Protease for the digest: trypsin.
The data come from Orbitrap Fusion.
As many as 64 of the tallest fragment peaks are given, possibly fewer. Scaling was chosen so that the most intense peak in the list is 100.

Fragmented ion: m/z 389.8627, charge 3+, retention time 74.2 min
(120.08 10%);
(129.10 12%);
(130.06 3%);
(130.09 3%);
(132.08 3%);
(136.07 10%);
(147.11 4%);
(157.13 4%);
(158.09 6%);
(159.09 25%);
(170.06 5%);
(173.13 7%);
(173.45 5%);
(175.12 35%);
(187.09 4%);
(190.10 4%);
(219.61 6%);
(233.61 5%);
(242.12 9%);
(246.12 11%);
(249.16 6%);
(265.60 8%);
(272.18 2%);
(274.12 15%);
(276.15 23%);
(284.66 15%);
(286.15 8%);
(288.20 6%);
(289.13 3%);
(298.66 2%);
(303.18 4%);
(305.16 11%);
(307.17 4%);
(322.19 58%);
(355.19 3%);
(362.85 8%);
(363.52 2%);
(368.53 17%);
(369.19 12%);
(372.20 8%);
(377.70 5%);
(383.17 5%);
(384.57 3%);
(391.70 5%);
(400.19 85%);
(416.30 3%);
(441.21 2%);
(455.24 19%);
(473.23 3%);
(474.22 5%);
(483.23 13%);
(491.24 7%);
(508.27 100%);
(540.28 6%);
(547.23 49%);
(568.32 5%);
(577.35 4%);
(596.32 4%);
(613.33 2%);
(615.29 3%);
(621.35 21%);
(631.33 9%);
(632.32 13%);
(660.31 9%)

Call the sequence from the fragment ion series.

Precursor (3+) at m/z 389.8627: neutral mass 1166.566 Da.

y series read C-terminus first; origin at water plus a proton (19.018):
y1 175.12: +156.10 = R
y2 322.19: +147.07 = F
y3 508.27: +186.08 = W
y4 621.35: +113.08 = L/I
From: last y ion; to: whole peptide (MH+); difference: 546.22 = residues left unassigned

b series from the N-terminal end, starting value H+ (1.007):
b2 286.15: +285.14 = a gap that fits E + R, or V + W (order open)
b3 400.19: +114.04 = N
b4 547.23: +147.04 = M(+15.99)
b5 660.31: +113.08 = L/I
Taking water and the last b ion from MH+ leaves 489.25 = residues left unassigned

These steps get as far as [285.14]NM[+15.9949]LWFR, leaving the gaps open. Any L could be I.

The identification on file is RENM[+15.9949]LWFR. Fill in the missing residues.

Gap 285.14 -> RE (285.144)
The whole peptide comes to 1166.565 Da, against 1166.566 measured.

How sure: high, 99%
Peak annotations: 175.12 y1 +R, 322.19 y2 +F, 508.27 y3 +W, 621.35 y4 +L, 286.15 b2 +RE, 400.19 b3 +N, 547.23 b4 +M[+15.9949], 274.12 b4(2+), 660.31 b5 +L, 158.09 y1-NH3, 305.16 y2-NH3, 491.24 y3-NH3, 246.12 y3-NH3(2+), 483.23 b4-CH4SO, 265.60 b4-NH3(2+), 596.32 b5-CH4SO, 372.20 a3, 632.32 a5, 368.53 p-CH4SO(3+), 120.08 Imm-F, 159.09 Imm-W